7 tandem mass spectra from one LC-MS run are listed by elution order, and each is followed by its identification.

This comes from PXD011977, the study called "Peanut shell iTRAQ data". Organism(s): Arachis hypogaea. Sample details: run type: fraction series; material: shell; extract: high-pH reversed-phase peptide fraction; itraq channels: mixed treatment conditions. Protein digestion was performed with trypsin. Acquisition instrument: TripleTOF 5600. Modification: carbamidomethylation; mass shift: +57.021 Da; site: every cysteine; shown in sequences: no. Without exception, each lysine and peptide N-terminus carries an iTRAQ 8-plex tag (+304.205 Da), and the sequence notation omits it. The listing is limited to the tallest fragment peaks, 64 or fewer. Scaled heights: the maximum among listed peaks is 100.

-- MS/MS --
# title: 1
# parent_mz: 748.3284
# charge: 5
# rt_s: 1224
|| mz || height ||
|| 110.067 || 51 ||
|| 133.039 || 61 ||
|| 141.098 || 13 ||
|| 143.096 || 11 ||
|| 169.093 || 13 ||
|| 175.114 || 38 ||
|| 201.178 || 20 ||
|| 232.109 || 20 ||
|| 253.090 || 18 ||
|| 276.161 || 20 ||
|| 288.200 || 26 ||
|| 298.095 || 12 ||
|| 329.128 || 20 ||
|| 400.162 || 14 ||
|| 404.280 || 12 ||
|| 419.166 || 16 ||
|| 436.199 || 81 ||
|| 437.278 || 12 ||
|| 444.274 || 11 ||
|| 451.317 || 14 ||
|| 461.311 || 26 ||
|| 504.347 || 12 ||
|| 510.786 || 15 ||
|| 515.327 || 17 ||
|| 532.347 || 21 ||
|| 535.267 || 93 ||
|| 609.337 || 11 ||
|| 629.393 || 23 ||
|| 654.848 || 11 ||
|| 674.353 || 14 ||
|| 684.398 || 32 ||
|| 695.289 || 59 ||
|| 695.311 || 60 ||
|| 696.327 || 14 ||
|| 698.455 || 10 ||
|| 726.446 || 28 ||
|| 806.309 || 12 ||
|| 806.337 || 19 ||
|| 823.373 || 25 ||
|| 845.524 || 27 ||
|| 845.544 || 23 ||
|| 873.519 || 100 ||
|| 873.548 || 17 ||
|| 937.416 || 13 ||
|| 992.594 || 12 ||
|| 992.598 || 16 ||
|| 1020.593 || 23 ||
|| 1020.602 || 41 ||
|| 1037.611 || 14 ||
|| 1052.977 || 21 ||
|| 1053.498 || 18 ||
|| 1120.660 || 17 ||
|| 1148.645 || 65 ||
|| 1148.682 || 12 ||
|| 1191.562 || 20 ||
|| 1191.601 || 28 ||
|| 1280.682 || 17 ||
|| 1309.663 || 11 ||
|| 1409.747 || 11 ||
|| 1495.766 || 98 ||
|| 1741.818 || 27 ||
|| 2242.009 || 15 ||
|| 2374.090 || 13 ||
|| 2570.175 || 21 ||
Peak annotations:
  436.199 y3 +CTR
  535.267 y4 +V
  695.289 y5 +C
  937.416 y7 +NQ
  461.311 b1 +R
  532.347 b2 +A
  629.393 b3 +P
  726.446 b4 +P
  873.519 b5 +F
  1020.593 b6 +F
  1148.645 b7 +Q
  654.848 b8++ +C
  1409.747 b9 +T
  1741.818 b12 +CGD
  1052.977 b15++ +TFD
  2242.009 b16 +H
  2570.175 b19 +CPA
  419.166 y3-NH3
  806.337 y6-NH3
  515.327 b2-NH3
  504.347 a2
  845.524 a5
  992.598 a6
  1120.660 a7
  298.095 int(HC)
  329.128 int(CPA)
  400.162 int(FDH)
Candidate peptides:
- RAPPFFQCTCGDTFDHCPAACNQCVCTR - 99%

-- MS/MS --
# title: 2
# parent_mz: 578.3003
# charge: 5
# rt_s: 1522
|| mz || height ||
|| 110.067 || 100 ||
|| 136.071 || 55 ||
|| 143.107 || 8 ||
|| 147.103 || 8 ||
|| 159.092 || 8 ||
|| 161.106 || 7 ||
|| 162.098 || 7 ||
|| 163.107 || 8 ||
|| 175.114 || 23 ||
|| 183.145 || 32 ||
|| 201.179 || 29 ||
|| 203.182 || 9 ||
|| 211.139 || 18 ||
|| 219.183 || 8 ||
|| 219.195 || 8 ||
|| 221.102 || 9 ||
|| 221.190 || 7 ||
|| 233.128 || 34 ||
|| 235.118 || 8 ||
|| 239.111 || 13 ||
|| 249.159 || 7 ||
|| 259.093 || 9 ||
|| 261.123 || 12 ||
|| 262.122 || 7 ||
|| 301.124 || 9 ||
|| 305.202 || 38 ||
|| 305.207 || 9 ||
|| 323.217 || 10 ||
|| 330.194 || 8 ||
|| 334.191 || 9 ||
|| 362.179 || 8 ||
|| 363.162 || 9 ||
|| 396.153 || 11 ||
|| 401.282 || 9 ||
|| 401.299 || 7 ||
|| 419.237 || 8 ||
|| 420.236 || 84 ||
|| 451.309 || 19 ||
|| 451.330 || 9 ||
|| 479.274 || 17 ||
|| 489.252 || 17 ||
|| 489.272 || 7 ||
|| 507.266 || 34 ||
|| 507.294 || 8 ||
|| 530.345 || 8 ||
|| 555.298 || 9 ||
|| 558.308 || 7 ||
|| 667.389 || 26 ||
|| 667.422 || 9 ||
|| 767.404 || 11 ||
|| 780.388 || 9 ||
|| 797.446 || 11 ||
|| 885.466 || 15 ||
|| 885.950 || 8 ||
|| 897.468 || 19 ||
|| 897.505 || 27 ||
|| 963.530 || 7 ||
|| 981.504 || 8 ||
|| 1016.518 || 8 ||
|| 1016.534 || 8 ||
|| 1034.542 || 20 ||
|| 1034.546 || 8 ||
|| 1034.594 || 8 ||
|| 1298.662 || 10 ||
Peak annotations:
  401.282 y3 +LLR
  667.389 y5 +HE
  897.468 y7 +TE
  1034.542 y8 +H
  1298.662 y10 +TY
  780.388 y12++ +FN
  885.466 y14++ +PI
  420.236 b1 +D
  507.266 b2 +S
  981.504 b6
  1016.534 y8-H2O
  489.252 b2-H2O
  479.274 a2
  363.162 int(FNT)
Candidate peptides:
- DSPYLTHPIFNTYHTEHELLR - 99%

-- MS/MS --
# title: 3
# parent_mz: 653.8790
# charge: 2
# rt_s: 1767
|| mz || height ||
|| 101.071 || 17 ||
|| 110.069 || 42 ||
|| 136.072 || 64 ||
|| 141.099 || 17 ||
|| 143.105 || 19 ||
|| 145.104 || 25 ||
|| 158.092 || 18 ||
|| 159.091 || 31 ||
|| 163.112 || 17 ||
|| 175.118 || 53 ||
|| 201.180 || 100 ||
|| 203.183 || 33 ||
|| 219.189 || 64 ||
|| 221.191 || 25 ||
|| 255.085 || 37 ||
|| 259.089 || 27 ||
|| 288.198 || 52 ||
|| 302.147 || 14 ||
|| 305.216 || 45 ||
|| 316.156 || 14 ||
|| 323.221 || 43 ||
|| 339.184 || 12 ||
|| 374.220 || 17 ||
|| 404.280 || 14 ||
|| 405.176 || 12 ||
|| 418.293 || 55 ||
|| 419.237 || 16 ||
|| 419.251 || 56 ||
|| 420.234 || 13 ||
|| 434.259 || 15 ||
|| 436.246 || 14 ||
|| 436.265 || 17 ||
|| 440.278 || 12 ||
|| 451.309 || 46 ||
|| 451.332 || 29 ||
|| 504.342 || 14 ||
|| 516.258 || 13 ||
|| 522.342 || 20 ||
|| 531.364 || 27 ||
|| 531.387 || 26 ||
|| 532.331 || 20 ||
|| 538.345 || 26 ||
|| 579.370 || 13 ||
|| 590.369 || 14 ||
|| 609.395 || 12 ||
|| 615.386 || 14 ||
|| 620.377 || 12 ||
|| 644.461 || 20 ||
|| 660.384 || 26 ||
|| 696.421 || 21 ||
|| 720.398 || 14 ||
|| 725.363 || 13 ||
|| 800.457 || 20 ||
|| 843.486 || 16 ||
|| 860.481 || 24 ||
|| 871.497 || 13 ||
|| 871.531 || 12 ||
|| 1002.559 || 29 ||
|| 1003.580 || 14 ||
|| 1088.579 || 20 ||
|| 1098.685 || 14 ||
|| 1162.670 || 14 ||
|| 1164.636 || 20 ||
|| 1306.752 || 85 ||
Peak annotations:
  175.118 y1 +R
  374.220 y3 +AQ
  800.457 y7
  871.497 y8 +A
  436.246 b1 +M
  620.377 b3 +AL
  158.092 y1-NH3
  101.071 imm(Q)
Candidate peptides:
- MALLAEAQR - 90%

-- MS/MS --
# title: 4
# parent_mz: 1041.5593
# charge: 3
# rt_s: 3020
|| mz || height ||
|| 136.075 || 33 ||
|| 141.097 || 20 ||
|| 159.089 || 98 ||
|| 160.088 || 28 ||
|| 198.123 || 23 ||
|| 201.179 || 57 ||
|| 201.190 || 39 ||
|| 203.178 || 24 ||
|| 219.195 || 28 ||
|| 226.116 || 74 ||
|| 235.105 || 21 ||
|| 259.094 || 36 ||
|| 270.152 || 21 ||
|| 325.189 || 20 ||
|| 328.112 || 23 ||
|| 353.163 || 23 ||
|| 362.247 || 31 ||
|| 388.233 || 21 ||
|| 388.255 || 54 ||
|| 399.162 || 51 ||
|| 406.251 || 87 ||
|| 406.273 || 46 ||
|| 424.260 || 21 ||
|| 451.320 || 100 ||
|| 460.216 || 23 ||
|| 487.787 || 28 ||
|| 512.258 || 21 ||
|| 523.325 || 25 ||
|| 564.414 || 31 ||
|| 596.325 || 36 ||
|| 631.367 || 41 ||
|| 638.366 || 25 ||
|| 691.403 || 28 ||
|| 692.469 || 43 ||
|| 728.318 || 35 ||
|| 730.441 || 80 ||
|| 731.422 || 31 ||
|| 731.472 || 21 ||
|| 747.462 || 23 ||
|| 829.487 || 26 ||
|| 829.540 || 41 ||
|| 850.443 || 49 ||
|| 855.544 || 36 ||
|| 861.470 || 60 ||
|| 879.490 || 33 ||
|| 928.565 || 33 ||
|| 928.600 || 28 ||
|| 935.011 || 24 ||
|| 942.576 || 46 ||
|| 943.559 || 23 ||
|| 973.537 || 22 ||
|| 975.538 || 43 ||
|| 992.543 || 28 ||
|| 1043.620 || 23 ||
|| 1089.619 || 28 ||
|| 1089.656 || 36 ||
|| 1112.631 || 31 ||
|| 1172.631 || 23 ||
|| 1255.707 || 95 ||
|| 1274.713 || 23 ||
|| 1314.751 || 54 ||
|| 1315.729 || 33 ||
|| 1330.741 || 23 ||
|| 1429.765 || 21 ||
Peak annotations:
  451.320 y1 +K
  692.469 y3 +QL
  1089.619 y6 +FSY
  1314.751 y8 +PQ
  1429.765 y9 +D
  631.367 b3 +TPQ
  730.441 b4 +V
  928.565 b6 +VV
  1043.620 b7 +D
  1172.631 b8 +E
  1255.707 b9-H2O
  325.189 int(PQV)
  460.216 int(PQFS)
  523.325 int(PQVVV)
  136.075 imm(Y)
  159.089 imm(W)
Candidate peptides:
- TPQVVVDETWFSDPQFSYQLK - 99%

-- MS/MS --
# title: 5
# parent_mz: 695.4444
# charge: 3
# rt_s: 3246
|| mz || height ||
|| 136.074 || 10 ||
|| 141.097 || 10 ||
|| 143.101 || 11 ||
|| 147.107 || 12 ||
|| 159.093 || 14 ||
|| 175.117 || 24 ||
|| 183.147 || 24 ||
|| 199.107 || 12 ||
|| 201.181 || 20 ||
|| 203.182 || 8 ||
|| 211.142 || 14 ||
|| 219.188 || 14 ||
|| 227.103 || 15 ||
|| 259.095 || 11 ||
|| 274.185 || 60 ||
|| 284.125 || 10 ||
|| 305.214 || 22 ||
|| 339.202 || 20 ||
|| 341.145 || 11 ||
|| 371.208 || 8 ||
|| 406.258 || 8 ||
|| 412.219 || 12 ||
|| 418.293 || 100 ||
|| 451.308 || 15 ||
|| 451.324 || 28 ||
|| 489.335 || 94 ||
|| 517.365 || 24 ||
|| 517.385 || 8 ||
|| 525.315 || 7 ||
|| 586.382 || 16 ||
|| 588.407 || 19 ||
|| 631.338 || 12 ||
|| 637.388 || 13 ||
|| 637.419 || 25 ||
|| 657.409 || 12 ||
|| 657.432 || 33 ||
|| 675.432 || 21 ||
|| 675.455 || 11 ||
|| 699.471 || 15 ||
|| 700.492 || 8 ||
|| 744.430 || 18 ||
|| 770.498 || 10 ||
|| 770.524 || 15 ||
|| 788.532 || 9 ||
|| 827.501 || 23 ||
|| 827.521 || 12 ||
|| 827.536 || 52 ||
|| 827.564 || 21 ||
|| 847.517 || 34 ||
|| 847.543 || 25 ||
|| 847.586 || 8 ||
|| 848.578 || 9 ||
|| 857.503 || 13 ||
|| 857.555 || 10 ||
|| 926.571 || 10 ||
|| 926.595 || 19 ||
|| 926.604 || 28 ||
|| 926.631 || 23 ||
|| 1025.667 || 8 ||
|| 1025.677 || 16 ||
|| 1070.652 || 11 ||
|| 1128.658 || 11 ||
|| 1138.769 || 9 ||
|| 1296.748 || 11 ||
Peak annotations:
  451.324 y1 +K
  637.388 y2 +W
  847.543 y4 +PI
  418.293 b1 +L
  489.335 b2 +A
  586.382 b3 +P
  699.471 b4 +I
  827.536 b5 +Q
  926.595 b6 +V
  1025.667 b7 +V
  1138.769 b8 +I
  339.202 int(PIQ)
  159.093 imm(W)
  305.214 tag ion
Candidate peptides:
- LAPIQVVIVPIWK - 90%

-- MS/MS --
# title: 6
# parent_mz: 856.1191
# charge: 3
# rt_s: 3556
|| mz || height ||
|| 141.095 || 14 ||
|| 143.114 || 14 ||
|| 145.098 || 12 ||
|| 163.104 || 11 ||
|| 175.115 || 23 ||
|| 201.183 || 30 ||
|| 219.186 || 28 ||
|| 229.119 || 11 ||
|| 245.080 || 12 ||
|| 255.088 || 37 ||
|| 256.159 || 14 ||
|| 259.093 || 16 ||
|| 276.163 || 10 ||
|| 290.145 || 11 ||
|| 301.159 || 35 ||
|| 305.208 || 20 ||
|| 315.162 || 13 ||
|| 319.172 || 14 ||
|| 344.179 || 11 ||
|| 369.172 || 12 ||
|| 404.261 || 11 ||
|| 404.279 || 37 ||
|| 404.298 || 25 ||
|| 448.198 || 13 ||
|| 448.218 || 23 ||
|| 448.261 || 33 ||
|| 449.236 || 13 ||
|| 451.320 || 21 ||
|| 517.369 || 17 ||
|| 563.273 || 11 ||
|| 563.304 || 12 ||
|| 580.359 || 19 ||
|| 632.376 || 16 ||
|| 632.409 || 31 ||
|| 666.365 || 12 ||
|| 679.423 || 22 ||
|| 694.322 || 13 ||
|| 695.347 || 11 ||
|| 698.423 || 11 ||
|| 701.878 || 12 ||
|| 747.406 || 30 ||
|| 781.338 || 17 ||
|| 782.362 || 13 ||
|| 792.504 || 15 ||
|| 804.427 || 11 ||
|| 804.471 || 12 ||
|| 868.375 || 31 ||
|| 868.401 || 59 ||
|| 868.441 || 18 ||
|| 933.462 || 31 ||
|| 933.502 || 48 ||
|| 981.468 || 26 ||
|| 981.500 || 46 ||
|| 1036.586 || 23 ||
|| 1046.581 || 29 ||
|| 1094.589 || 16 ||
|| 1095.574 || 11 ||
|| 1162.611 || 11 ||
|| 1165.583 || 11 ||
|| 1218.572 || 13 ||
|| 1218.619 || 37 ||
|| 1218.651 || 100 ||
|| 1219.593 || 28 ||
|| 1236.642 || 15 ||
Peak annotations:
  276.163 y2 +TR
  563.273 y5 +DAT
  694.322 y6 +M
  781.338 y7 +S
  868.375 y8 +S
  981.468 y9 +I
  1165.583 y11 +AL
  1236.642 y12 +A
  404.279 b1 +V
  517.369 b2 +L
  1218.619 y12-H2O
  1219.593 y12-NH3
  666.365 y13-H2O++
  695.347 y14-NH3++
Candidate peptides:
- VLDNGEIDGIAALISSMDATTR - 90%

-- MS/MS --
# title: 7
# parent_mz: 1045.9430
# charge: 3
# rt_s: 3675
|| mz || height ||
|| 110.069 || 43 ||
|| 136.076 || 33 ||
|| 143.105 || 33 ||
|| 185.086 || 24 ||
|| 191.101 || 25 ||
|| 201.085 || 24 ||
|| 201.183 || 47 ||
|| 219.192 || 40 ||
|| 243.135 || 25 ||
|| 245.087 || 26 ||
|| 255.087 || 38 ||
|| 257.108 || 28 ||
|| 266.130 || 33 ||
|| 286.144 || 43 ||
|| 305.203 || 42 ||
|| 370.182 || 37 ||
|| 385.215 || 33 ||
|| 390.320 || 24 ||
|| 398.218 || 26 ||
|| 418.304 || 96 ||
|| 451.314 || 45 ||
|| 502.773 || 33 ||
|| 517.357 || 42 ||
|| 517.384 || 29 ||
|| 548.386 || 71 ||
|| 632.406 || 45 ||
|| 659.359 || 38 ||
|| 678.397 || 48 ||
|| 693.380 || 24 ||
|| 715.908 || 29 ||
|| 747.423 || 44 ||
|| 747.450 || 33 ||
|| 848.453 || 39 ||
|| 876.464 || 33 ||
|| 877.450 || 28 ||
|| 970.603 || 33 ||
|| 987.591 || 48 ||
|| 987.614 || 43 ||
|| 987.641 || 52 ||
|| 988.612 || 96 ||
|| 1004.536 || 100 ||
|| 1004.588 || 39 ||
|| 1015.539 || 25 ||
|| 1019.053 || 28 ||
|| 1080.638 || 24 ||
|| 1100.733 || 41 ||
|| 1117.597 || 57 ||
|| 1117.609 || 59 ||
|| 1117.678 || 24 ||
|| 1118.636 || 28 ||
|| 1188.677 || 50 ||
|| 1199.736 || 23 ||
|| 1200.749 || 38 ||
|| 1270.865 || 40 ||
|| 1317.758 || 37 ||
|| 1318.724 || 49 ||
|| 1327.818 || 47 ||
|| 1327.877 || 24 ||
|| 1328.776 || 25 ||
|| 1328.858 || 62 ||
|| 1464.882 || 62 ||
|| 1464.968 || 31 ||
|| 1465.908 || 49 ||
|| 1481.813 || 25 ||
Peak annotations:
  678.397 y6
  987.591 y9 +PLV
  1199.736 y11 +VI
  1327.818 y13 +GA
  1464.882 y14 +H
  418.304 b1 +L
  517.357 b2 +V
  632.406 b3 +D
  747.423 b4 +D
  876.464 b5 +E
  1004.536 b6 +Q
  1117.609 b7 +L
  110.069 imm(H)
  136.076 imm(Y)
Candidate peptides:
- LVDDEQLAELVAAHGAVIPLVGLLYGR - 90%